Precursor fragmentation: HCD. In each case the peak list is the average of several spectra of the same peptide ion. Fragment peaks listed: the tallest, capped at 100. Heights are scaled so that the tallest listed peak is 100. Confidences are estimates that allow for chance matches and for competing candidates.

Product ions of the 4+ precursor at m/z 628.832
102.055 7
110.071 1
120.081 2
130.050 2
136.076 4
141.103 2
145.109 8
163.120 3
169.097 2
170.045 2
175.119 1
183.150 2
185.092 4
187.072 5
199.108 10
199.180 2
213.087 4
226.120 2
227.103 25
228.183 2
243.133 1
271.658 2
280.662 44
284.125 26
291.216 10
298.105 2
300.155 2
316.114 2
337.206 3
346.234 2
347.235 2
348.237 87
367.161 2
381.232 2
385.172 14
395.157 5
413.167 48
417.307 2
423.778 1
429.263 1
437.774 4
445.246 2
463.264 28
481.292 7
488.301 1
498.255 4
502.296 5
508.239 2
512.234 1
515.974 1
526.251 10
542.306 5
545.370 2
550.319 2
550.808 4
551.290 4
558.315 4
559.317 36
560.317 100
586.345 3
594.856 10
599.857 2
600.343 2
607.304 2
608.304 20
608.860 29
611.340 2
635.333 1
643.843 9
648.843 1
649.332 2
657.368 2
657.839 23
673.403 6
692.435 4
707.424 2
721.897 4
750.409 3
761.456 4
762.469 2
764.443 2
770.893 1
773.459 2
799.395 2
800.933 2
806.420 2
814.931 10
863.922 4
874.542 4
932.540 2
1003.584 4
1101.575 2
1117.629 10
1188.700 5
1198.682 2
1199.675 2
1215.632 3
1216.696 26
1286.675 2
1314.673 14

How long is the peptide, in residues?
Number of residues: 18.

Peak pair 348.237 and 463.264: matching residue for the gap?
A difference of 115.027 is observed; it matches aspartate (D), residue mass 115.027.

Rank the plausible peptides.
[iTRAQ4plex]-K[iTRAQ4plex]QFS[Phospho]LENVPEGELLPDGK[iTRAQ4plex]
Assignment confidence: very strong

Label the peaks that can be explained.
560.317 is y4; 348.237 is y2; 413.167 is PEGE internal; 280.662 is y4²⁺; 559.317 is b7-H3PO4²⁺; 608.860 is b8-H3PO4²⁺; 463.264 is y3; 1216.696 is b8-H3PO4; 284.125 is PEG internal; 227.103 is PE internal; 657.839 is b8²⁺; 608.304 is b7²⁺; 1314.673 is b8; 814.931 is b12-H3PO4²⁺; 526.251 is PEGEL internal; 199.108 is PE-CO internal; 1117.629 is b7-H3PO4; 291.216 is y1; 145.109 is tag ion; 102.055 is E immonium; 673.403 is y5; 187.072 is EG internal; 502.296 is b6-H3PO4²⁺; 542.306 is y4-H2O; 213.087 is PD internal; 692.435 is b3; 1003.584 is b6-H3PO4; 874.542 is b5-H3PO4; 761.456 is b4-H3PO4; 551.290 is b6²⁺; 437.774 is b5-H3PO4²⁺; 185.092 is PD-CO internal; 721.897 is b10-H3PO4²⁺; 863.922 is b12²⁺; 337.206 is y5²⁺; 750.409 is b11-H3PO4²⁺; 381.232 is b4-H3PO4²⁺; 1101.575 is b6; 120.081 is F immonium; 300.155 is GEL internal; 545.370 is b2; 298.105 is EGE-H2O internal; 1286.675 is a8; 316.114 is EGE internal; 799.395 is b11²⁺; 271.658 is y4-H2O²⁺; 649.332 is b8-NH3²⁺; 762.469 is b4-H3PO4 M+1; 417.307 is b1; 243.133 is LE internal; 648.843 is b8-H2O²⁺; 770.893 is b10²⁺

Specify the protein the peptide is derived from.
NEDD4-binding protein 1 (N4bp1, Q6A037), residues 296 to 313.